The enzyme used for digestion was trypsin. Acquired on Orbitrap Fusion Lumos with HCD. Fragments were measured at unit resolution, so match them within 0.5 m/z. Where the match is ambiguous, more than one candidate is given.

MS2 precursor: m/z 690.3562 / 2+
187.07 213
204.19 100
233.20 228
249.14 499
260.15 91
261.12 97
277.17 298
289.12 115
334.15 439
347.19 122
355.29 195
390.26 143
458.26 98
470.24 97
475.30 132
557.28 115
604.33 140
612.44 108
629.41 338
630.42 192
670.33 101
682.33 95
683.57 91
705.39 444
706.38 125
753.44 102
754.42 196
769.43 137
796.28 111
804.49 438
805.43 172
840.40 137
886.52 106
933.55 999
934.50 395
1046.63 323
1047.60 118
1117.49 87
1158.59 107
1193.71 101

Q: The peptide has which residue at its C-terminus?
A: Residue: lysine (K).

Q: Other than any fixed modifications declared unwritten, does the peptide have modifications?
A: Nope.

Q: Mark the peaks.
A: 260.15 is y2 +LK; 347.19 is y3 +S; 475.30 is y4 +Q; 604.33 is y5 +E; 705.39 is y6 +T; 804.49 is y7 +V; 933.55 is y8 +E; 1046.63 is y9 +I; 1193.71 is y10 +F; 187.07 is b2 +GE; 334.15 is b3 +F; 458.26 is y4-NH3 or y8-H2O++; 706.38 is y6 13C; 805.43 is y7 13C; 934.50 is y8 13C; 1047.60 is y9 13C

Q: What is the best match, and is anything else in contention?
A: GEFIEVTEQSLK (confidence 0.99)

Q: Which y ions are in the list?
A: y2, y3, y4, y5, y6, y7, y8, y9 and y10.